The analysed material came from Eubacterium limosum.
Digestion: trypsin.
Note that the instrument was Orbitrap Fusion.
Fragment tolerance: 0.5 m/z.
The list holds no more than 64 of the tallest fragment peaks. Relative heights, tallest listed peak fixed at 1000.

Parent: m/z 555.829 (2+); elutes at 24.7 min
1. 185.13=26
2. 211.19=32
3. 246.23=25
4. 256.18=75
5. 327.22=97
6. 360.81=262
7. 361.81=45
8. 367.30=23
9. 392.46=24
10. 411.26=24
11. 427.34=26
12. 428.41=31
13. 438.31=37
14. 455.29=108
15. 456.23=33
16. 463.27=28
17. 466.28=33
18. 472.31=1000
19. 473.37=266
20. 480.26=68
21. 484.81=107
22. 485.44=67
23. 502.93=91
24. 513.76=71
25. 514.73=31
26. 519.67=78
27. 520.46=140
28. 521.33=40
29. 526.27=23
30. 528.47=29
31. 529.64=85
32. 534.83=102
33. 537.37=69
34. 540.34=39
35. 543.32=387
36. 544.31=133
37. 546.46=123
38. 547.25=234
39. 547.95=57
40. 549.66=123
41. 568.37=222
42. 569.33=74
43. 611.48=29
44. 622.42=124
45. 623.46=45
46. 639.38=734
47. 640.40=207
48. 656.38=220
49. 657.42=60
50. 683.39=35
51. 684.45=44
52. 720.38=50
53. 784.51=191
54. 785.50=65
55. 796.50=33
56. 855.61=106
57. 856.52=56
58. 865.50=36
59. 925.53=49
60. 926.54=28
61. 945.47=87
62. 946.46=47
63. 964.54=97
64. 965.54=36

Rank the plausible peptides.
AALAQIAPEVK
How sure: confident

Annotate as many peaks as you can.
y2	246.23
y4	472.31
y5	543.32
y6	656.38
y7	784.51
y8	855.61
y8^2	428.41
y9^2	484.81
y10^2	520.46
b3	256.18
b4	327.22
b5	455.29
b6	568.37
b7	639.38
b9	865.50
b10	964.54
y5-NH3	526.27
b5-NH3	438.31
b7-NH3	622.42
a6	540.34
b5 M+1	456.23
y4 M+1	473.37
y5 M+1	544.31
b6 M+1	569.33
b7-NH3 M+1	623.46
b7 M+1	640.40
y6 M+1	657.42
y7 M+1	785.50
y8 M+1	856.52
b10 M+1	965.54